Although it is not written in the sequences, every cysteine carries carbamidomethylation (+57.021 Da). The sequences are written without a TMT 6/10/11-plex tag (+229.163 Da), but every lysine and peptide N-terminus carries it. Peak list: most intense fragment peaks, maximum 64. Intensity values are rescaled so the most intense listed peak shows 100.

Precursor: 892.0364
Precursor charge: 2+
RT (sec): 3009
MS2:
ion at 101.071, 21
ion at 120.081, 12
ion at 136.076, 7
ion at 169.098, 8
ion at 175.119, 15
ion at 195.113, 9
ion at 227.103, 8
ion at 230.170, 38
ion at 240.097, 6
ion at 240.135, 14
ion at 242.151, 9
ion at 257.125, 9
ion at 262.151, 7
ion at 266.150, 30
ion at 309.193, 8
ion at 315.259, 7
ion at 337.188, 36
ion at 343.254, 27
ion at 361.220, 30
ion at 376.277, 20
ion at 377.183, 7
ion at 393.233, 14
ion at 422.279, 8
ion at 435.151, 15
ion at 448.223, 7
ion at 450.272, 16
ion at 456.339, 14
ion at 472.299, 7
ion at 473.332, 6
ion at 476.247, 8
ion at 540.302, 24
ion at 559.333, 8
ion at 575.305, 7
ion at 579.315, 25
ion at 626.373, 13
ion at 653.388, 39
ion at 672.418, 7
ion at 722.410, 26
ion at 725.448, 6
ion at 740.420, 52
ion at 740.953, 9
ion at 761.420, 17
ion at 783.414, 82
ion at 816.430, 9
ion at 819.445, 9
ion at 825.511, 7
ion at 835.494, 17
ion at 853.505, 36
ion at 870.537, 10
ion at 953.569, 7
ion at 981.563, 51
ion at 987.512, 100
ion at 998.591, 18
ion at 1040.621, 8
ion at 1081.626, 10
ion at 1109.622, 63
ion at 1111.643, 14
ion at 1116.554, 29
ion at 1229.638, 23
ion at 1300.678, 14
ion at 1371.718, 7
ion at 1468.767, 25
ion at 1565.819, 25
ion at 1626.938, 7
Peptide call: LESIATTLVSYK (confidence 90%)
Precursor mass error: +2.1 ppm; Intensity explained: 13%; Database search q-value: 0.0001; Protein's organism: Rattus norvegicus; Precursor neutral mass: 1782.058 Da
Ion assignments: 136.076 immonium Y | 230.170 tag ion | 315.259 a1+ | 343.254 b1+ | 376.277 y1+ | 472.299 b2+ | 559.333 b3+ | 626.373 y3+ | 672.418 b4+ | 725.448 y4+ | 1040.621 y7+ | 1111.643 y8+

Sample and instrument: Sample organism: Rattus norvegicus. The sample: material: adenohypophysis; multiplexed conditions: negative control and GnRH (gonadorelin) treated. Digestion: trypsin. Instrument used: Q Exactive HF. Fragmentation used: HCD.